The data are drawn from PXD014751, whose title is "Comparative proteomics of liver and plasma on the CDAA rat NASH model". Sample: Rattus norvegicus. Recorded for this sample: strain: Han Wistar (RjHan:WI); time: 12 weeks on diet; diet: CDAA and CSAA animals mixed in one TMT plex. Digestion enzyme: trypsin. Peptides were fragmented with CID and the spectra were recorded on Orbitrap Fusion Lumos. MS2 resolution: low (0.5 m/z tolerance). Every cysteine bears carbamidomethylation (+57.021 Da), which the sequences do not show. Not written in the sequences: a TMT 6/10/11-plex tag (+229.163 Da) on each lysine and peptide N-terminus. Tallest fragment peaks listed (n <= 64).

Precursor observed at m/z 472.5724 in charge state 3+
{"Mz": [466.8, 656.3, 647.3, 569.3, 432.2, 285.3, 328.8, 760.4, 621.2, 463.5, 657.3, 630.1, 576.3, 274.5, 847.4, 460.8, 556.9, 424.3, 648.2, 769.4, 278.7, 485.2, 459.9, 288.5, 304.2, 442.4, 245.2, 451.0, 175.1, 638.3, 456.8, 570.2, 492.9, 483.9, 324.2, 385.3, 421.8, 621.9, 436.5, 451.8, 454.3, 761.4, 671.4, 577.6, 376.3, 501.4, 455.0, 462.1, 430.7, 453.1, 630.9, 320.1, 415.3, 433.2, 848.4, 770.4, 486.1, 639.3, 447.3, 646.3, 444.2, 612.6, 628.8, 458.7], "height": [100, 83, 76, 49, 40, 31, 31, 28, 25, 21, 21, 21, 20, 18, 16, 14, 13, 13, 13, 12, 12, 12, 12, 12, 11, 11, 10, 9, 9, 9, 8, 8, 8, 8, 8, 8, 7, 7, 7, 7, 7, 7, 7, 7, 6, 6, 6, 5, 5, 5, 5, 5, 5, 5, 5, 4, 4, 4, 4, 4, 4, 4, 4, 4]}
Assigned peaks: 175.1 y1, 285.3 y4++, 304.2 y2, 328.8 y5++, 385.3 y6++, 424.3 b5++, 432.2 y3, 433.2 y3 isotope, 466.8 p-H2O+++, 492.9 b6++, 556.9 b7++, 569.3 y4, 570.2 y4 isotope, 576.3 b2, 621.2 b8++, 638.3 y5-H2O, 647.3 b3, 648.2 b3 isotope, 656.3 y5, 657.3 y5 isotope, 760.4 b4, 761.4 b4 isotope, 769.4 y6, 770.4 y6 isotope, 847.4 b5, 848.4 b5 isotope
Match: WCALSHQER [99%]
Modifications: only the fixed ones; Molecular formula: C58[13C]4H95N18[15N]O17S; Calculated mass: 1414.6979 Da; Mass error: -1.8 ppm; Matched intensity: 68%; Backbone bonds with an ion: 7 of 8; Measured neutral mass: 1414.695 Da; Stretches of unproven order: W1-C2